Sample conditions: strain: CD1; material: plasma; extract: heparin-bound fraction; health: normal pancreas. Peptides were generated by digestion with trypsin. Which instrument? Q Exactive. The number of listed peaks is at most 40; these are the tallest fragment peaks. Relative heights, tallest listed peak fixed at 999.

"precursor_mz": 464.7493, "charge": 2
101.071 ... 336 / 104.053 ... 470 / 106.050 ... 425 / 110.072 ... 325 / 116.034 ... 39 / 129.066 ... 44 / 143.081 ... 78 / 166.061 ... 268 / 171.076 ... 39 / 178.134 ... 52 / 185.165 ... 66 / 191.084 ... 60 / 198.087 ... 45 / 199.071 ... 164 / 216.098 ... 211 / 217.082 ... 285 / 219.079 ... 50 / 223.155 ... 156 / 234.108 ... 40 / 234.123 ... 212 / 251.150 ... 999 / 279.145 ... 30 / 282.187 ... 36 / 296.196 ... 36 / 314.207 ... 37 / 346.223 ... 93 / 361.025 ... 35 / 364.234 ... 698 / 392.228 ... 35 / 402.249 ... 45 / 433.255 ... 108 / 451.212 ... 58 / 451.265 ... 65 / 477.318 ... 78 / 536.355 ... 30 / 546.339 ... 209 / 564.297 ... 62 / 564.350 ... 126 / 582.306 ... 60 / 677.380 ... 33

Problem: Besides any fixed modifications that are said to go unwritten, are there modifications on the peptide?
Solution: No reportable modification.

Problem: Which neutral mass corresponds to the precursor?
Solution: Multiplying (m/z − 1.00728) by 2 gives a neutral mass of 927.484 Da.

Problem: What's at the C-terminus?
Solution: Serine (S)

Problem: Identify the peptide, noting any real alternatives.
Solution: IHLISMQS
Certainty: high

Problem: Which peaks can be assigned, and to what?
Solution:
ion	m/z
y1	106.050
y2	234.108
b2	251.150
b3	364.234
b4	477.318
b5	564.350
y2-H2O	216.098
y2-NH3	217.082
b3-H2O	346.223
b5-H2O	546.339
b6-H2O	677.380
a2	223.155
a5	536.355
internal SM-CO	191.084
internal SM	219.079
internal LIS-H2O	296.196
internal LIS	314.207
internal HLIS	451.265
Q immonium	101.071
M immonium	104.053
H immonium	110.072

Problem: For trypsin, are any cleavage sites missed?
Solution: No missed sites.

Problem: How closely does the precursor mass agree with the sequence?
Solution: Using the theoretical m/z of 464.7497, one obtains an error of -0.8 ppm.

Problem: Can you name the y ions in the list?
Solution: y1 and y2.

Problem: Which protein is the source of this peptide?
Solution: Fibrinogen gamma chain (Fgg, Q8VCM7), residues 258 to 265.